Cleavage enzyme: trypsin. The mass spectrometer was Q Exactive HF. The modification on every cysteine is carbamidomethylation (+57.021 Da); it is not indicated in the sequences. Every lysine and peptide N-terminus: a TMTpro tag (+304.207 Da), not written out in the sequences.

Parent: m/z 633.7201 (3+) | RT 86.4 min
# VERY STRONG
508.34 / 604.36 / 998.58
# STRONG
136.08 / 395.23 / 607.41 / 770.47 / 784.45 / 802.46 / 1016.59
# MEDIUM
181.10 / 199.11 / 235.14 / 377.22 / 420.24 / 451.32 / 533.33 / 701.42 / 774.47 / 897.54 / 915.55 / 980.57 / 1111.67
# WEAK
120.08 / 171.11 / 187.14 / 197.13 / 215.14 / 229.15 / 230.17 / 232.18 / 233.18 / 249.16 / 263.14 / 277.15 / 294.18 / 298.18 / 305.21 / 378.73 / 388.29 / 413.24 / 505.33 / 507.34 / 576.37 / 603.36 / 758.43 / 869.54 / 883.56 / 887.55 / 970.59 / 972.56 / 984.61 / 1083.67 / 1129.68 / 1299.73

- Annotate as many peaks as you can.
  [(451.32, "y1 +K"), (508.34, "y2 +G"), (607.41, "y3 +V"), (770.47, "y4 +Y"), (883.56, "y5 +L"), (984.61, "y6 +T"), (420.24, "b1 +D"), (533.33, "b2 +I"), (604.36, "b3 +A"), (701.42, "b4 +P"), (802.46, "b5 +T"), (915.55, "b6 +L"), (1016.59, "b7 +T"), (1129.68, "b8 +L"), (784.45, "b5-H2O"), (897.54, "b6-H2O"), (998.58, "b7-H2O"), (1111.67, "b8-H2O"), (505.33, "a2"), (576.37, "a3"), (774.47, "a5"), (887.55, "a6"), (171.11, "internal PT-CO"), (181.10, "internal PT-H2O"), (187.14, "internal TL-CO"), (197.13, "internal TL-H2O"), (199.11, "internal PT"), (215.14, "internal TL"), (235.14, "internal YV-CO"), (249.16, "internal LY-CO"), (263.14, "internal YV"), (277.15, "internal LY"), (413.24, "internal PTLT"), (136.08, "immonium Y"), (305.21, "cleaved tag")]

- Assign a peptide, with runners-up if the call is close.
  {"DIAPTLTLYVGK": "99%"}

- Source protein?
  Haptoglobin (Hp, P06866), residues 157 to 168.

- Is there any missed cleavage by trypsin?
  No, none.

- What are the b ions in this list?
  b1, b2, b3, b4, b5, b6, b7 and b8.